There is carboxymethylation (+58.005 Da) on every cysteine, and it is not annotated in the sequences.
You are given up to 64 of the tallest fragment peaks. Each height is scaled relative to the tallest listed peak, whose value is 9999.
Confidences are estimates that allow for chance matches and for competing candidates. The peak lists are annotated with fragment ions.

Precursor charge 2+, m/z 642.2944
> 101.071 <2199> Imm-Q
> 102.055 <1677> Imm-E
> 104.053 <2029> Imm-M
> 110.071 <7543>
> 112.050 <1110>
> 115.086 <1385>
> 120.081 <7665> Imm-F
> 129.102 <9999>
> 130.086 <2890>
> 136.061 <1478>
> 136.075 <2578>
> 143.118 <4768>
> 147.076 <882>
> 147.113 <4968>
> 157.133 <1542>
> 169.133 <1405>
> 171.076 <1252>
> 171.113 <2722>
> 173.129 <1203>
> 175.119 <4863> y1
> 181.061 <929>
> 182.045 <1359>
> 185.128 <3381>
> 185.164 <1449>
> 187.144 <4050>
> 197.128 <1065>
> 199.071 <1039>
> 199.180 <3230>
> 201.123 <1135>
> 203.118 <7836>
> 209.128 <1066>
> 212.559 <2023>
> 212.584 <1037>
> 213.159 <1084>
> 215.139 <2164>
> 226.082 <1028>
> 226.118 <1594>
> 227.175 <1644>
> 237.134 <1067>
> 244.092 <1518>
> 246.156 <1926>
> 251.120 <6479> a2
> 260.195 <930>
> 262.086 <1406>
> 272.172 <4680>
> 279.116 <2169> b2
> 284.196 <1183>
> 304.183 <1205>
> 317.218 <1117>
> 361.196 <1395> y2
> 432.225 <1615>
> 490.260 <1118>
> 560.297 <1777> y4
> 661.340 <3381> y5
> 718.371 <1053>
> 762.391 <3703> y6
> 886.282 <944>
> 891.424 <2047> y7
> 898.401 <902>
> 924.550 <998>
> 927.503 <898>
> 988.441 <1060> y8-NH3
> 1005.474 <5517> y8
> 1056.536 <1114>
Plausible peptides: {"FMNETTAQWR": "99%"}
Mods: none
Elemental formula: C56H82N16O17S
Calculated monoisotopic mass: 1282.5765 Da
Explained intensity: 30%
Bond coverage: 7 of 9
Taxon: Callithrix jacchus
Neutral mass: 1282.574 Da

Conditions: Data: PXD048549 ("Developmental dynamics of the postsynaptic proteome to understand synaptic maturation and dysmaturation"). The study's record names Callithrix jacchus and Mus musculus. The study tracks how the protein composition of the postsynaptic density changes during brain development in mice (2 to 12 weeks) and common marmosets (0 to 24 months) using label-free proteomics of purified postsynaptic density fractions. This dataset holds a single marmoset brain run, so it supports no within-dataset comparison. Recorded for this sample: health: normal; time: adult; extract: postsynaptic density fraction. Enzymatic digestion was performed using trypsin. Spectra from Q Exactive HF-X, fragmentation method HCD.